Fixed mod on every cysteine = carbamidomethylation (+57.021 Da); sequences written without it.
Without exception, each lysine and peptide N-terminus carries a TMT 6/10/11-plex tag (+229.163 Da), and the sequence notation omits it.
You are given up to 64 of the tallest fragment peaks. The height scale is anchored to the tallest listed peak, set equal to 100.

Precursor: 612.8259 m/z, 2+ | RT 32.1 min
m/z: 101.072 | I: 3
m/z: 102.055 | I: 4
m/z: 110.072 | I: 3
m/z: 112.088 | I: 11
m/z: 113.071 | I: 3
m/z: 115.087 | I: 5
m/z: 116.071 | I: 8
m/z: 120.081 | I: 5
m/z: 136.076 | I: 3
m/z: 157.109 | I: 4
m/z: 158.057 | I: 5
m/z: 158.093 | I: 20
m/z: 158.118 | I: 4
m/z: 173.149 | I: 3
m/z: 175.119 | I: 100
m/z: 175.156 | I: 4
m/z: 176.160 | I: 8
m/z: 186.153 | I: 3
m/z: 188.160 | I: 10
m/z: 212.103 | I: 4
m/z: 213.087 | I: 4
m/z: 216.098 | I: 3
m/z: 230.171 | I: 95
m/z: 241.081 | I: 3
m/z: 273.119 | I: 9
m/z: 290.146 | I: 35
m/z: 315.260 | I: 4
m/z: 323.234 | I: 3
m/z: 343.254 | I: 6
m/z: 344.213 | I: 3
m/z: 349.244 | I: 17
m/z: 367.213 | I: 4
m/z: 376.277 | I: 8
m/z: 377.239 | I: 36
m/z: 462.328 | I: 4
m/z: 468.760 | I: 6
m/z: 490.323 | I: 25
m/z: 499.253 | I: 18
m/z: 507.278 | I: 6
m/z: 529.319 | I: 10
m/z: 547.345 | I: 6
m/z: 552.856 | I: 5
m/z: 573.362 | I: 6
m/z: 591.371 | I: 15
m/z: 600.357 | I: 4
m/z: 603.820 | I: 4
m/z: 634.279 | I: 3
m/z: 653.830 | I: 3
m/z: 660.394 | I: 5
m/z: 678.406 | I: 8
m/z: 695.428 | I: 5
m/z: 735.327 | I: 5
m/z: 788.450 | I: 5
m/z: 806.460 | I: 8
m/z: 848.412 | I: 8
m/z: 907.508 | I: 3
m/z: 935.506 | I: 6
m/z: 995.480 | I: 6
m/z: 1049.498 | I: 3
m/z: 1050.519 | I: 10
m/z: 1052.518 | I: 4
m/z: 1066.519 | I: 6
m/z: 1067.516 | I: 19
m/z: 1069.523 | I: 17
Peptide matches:
#1 FLTSQEDR, probability 0.99
Modifications: only the fixed ones; Matched intensity: 66%; Protein's organism: Mus musculus; Observed mass: 1223.637 Da; Specificity: one end was not made by the enzyme; Residues whose order the peaks leave open: none
Assigned peaks:
m/z: 101.072 | I: 3 <Q immonium>
m/z: 102.055 | I: 4 <E immonium>
m/z: 110.072 | I: 3 <none>
m/z: 112.088 | I: 11 <R-NH3 immonium>
m/z: 113.071 | I: 3 <none>
m/z: 115.087 | I: 5 <none>
m/z: 116.071 | I: 8 <none>
m/z: 120.081 | I: 5 <F immonium>
m/z: 136.076 | I: 3 <none>
m/z: 157.109 | I: 4 <y_1-H2O>
m/z: 158.057 | I: 5 <none>
m/z: 158.093 | I: 20 <y_1-NH3>
m/z: 158.118 | I: 4 <none>
m/z: 173.149 | I: 3 <none>
m/z: 175.119 | I: 100 <y_1>
m/z: 175.156 | I: 4 <none>
m/z: 176.160 | I: 8 <none>
m/z: 186.153 | I: 3 <none>
m/z: 188.160 | I: 10 <none>
m/z: 212.103 | I: 4 <none>
m/z: 213.087 | I: 4 <none>
m/z: 216.098 | I: 3 <internal-SQ>
m/z: 230.171 | I: 95 <cleaved tag>
m/z: 241.081 | I: 3 <none>
m/z: 273.119 | I: 9 <y_2-NH3>
m/z: 290.146 | I: 35 <y_2>
m/z: 315.260 | I: 4 <none>
m/z: 323.234 | I: 3 <none>
m/z: 343.254 | I: 6 <none>
m/z: 344.213 | I: 3 <none>
m/z: 349.244 | I: 17 <a_1>
m/z: 367.213 | I: 4 <none>
m/z: 376.277 | I: 8 <none>
m/z: 377.239 | I: 36 <b_1>
m/z: 462.328 | I: 4 <a_2>
m/z: 468.760 | I: 6 <none>
m/z: 490.323 | I: 25 <b_2>
m/z: 499.253 | I: 18 <none>
m/z: 507.278 | I: 6 <none>
m/z: 529.319 | I: 10 <none>
m/z: 547.345 | I: 6 <none>
m/z: 552.856 | I: 5 <none>
m/z: 573.362 | I: 6 <b_3-H2O>
m/z: 591.371 | I: 15 <b_3>
m/z: 600.357 | I: 4 <none>
m/z: 603.820 | I: 4 <p-H2O++>
m/z: 634.279 | I: 3 <y_5>
m/z: 653.830 | I: 3 <none>
m/z: 660.394 | I: 5 <b_4-H2O>
m/z: 678.406 | I: 8 <b_4>
m/z: 695.428 | I: 5 <none>
m/z: 735.327 | I: 5 <y_6>
m/z: 788.450 | I: 5 <b_5-H2O>
m/z: 806.460 | I: 8 <b_5>
m/z: 848.412 | I: 8 <y_7>
m/z: 907.508 | I: 3 <a_6>
m/z: 935.506 | I: 6 <b_6>
m/z: 995.480 | I: 6 <none>
m/z: 1049.498 | I: 3 <none>
m/z: 1050.519 | I: 10 <none>
m/z: 1052.518 | I: 4 <none>
m/z: 1066.519 | I: 6 <none>
m/z: 1067.516 | I: 19 <none>
m/z: 1069.523 | I: 17 <none>

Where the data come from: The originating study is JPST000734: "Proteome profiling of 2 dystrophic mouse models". The origin of the sample is Mus musculus. Sample conditions: strain: C57BL/6 background; material: tibialis anterior muscle; health: mixed: healthy and Duchenne muscular dystrophy models; multiplexed genotypes: wild type, mdx, mdx52 (3 mice each); fraction: IEF fraction 41. For digestion, trypsin was used. The measurements used Q Exactive as the mass spectrometer and HCD for fragmentation.